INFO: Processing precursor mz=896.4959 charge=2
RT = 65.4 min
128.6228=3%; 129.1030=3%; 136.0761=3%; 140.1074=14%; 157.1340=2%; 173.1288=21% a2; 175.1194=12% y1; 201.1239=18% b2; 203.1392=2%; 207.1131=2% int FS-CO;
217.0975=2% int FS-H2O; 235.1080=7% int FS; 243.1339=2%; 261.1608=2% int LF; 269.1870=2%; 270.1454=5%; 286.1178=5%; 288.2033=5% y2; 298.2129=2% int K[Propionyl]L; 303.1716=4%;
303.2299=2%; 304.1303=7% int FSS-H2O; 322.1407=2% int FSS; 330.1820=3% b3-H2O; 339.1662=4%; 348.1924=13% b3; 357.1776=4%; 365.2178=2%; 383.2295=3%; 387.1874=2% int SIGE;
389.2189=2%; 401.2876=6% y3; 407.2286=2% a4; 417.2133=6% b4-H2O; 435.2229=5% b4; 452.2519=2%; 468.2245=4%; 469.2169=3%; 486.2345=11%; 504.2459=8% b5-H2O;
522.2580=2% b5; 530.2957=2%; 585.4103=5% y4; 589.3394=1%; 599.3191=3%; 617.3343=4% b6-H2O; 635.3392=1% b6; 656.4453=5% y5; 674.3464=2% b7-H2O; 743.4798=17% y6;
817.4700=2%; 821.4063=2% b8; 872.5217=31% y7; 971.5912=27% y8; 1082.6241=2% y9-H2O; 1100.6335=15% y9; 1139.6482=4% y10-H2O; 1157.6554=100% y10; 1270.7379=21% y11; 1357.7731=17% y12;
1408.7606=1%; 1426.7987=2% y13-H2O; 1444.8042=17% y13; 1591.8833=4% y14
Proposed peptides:
- SLFSSIGEVESAK[Propionyl]LIR - 90%
Modifications: propionylation on K13; Molecular formula: C80H134N20O26; Matched intensity: 81%; Bond coverage: 14 of 15; Source protein: ELAV-like protein 1 (ELAVL1, Q15717); Taxon: Homo sapiens; Measured neutral mass: 1790.977 Da; Residues whose order the peaks leave open: S1-L2

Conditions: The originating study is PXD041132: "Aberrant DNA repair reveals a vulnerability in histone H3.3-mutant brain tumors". The sample analysed here came from Homo sapiens. Recorded for this sample: strain: U2OS; material: cells (histone gel bands from total extract). Enzyme: trypsin. Spectra were acquired by HCD fragmentation; the instrument was Q Exactive HF.